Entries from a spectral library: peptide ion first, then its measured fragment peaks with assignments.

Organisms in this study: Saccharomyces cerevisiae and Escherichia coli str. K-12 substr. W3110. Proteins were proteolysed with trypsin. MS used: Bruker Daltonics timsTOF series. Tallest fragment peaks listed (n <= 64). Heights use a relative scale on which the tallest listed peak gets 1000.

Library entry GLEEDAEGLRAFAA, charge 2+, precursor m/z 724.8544
300.1591 88 [b3]
356.1086 83 [int EED-H2O]
356.1194 85
374.1179 73 [int EED]
374.1292 77
429.2008 77 [b4]
526.2128 145 [b5-H2O]
535.2952 231 [y5]
535.7577 83 [b10^2]
543.2216 120
543.2817 58
560.2515 75
568.2465 77
615.2625 79 [b6]
645.3055 145
648.3801 162 [y6]
680.8222 87
705.4009 760 [y7]
706.4317 87
713.3965 124
717.3441 136
744.3001 59 [b7]
745.3954 88
771.3566 68
785.3742 74
795.3642 113
816.4361 66 [y8-H2O]
834.4449 649 [y8]
865.9794 69
887.4509 64
903.4844 66
905.4809 537 [y9]
907.5128 66
909.4294 82
914.4139 77 [b9]
916.4920 161
932.4691 77
935.4198 100
936.4564 109
956.5426 109
971.4344 135
988.4789 74
1020.5081 1000 [y10]
1020.5509 70
1032.5259 82
1057.4423 63
1070.5115 93 [b10]
1084.5325 94
1101.4738 65
1112.5446 80
1113.5551 182 [a11]
1131.5419 132 [y11-H2O]
1141.5547 329 [b11]
1149.5485 580 [y11]
1159.5571 112
1172.5468 93
1260.6157 111
1278.5928 206 [y12]
1279.5958 217 [y12 iso1]
1290.6105 71
1344.6891 89
1400.7017 77
1448.7299 247
1450.7378 194
Match confidence: 0.99

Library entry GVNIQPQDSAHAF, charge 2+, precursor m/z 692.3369
200.1375 49
228.1333 37
271.1337 107
271.1419 168 [b3]
271.1537 55
272.1429 298
341.2242 122
356.2277 86 [a4]
374.1811 120 [y3]
384.2263 201 [b4]
401.2466 55
458.2291 51
470.2596 119
484.3000 47
492.2226 38 [y9-NH3^2]
495.2532 63 [b5-NH3]
527.2694 45
559.2831 89
559.3018 43
564.7819 51
570.3071 36
607.7966 55
608.2761 95
617.2988 51
630.3227 359
636.2787 204
638.3170 39
638.7613 43
647.2821 71 [y6]
649.2850 74
669.3054 67
675.3429 40
682.3470 58
684.8585 42
685.3281 40
694.2937 103
694.3462 106
707.3079 131
712.3608 37
729.3882 100
754.4151 72
775.3349 58 [y7]
835.3755 41
843.4255 212
854.3762 83 [y8-H2O]
872.3843 1000 [y8]
887.4432 45
914.4772 130
914.4956 65
915.4677 39
917.4633 58
932.4557 70
983.4258 123 [y9-NH3]
988.4759 51
991.4702 56
1000.4385 145 [y9]
1023.5785 59
1025.5223 92
1043.5078 346
1054.5284 61
1112.5054 59
1113.5277 48 [y10]
1156.5917 124
1222.6158 40
Match confidence: 0.99

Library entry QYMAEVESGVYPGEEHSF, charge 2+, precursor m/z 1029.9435
312.1531 10
332.1211 10
405.1608 20 [b3-H2O]
406.1416 11 [b3-NH3]
423.1676 47 [b3]
477.1794 26 [b4-NH3]
494.2039 21 [b4]
519.2205 28 [y4]
585.2806 12
606.2266 57 [b5-NH3]
623.2524 20 [b5]
694.3143 11
696.3137 12
705.2880 14 [y6]
722.3151 76 [b6]
730.7944 12
784.3243 13 [y7-H2O]
802.3333 283 [y7]
803.3672 22
822.3446 12
833.3561 13 [b7-H2O]
834.3352 29 [b7-NH3]
836.3542 20
840.4308 12
851.3546 62 [b7]
853.3615 17
884.3782 18 [y16^2]
903.3453 15
905.5040 12
921.3803 24 [b8-NH3]
925.9280 10
938.3882 34 [b8]
957.4487 17
965.4009 145 [y8]
966.3777 13
968.4142 15
995.4089 26 [b9]
1020.4709 11
1020.9323 119 [prec-H2O^2]
1031.9166 17
1064.4501 17 [y9]
1065.4819 17
1077.4609 12 [b10-NH3]
1078.4720 22
1094.4924 42 [b10]
1095.4777 52
1121.4957 56 [y10]
1208.5177 42 [y11]
1213.6017 12
1257.5519 28 [b11]
1258.5388 23
1337.5629 50 [y12]
1436.6179 20 [y13]
1565.6770 16 [y14]
1636.7155 19 [y15]
1893.7915 29 [b17]
2022.8580 40
2042.8766 61
2042.9955 19
2057.9380 152
2058.8667 1000 [prec]
2061.0591 65
2062.0281 58
Match confidence: 0.99